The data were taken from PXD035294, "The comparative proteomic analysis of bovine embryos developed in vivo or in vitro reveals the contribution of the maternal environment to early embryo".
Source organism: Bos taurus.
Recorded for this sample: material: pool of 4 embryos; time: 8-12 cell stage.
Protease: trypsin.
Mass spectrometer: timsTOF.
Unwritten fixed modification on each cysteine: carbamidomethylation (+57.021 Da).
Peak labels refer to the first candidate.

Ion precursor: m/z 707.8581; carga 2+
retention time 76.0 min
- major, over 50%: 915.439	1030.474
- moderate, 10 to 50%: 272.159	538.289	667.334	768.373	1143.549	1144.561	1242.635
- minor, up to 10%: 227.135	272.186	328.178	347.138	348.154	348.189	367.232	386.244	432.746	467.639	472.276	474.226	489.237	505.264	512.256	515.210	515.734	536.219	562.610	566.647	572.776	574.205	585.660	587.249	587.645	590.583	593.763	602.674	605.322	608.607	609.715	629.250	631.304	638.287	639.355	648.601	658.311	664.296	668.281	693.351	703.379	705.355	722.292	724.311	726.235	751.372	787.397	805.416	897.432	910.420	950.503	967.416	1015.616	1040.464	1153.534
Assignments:
- 538.289: y(4)
- 667.334: y(5) +E
- 768.373: y(6) +T
- 915.439: y(7) +F
- 1030.474: y(8) +D
- 515.734: y(8)^2
- 1143.549: y(9) +L
- 1242.635: y(10) +V
- 272.159: b(3) +TAV
- 897.432: y(7)-18
- 367.232: b(4)-18
- 1144.561: y(9) isotope
Peptide matches:
1. TAVLDFTEDYLK | 0.99
PTMs: none | Cleavages seen: 7 of 11 | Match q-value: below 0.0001 | Protein match: Syntaxin 18 (STX18, A0AAA9SDT0) | Residues: 132-143 | Measured neutral mass: 1413.702 Da | Stretches of unproven order: T1-A2, D9-K12